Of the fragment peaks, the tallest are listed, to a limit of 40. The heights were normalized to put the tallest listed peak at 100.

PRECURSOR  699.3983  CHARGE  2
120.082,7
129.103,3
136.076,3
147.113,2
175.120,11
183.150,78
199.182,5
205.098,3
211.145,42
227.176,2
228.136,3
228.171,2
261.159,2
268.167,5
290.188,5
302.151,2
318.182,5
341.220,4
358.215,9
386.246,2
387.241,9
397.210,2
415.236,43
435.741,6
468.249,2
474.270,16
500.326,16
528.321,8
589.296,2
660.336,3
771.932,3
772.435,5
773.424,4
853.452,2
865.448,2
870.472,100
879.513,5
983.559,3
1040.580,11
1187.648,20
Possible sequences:
#1 PIFGIPLADAVER | 99%
PTMs: none; Molecular formula: C65H104N16O18; Precursor mass error: +7.6 ppm; Protein match: RalA-binding protein 1 (RALBP1, Q15311); Residues: 188-200; Neutral mass: 1396.782 Da
Fragment annotation: 870.472 (y8), 183.150 (a2), 415.236 (b4), 211.145 (b2), 1187.648 (y11), 500.326 (a5), 474.270 (y4), 175.120 (y1), 1040.580 (y10), 387.241 (a4), 358.215 (b3), 528.321 (b5), 120.082 (F immonium), 435.741 (y8^2), 268.167 (int(GIP)), 318.182 (int(IFG)), 773.424 (y7), 660.336 (y6), 983.559 (y9), 205.098 (int(FG)), 853.452 (y8-NH3), 589.296 (y5), 397.210 (int(PLAD)), 261.159 (int(IF)), 468.249 (int(PLADA))

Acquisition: Sample organism: Homo sapiens. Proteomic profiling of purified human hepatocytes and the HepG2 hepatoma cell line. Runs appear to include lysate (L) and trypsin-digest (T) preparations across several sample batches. Sample details: method: Q Exactive, LC-MS/MS. Protease: trypsin. Fragmented using HCD.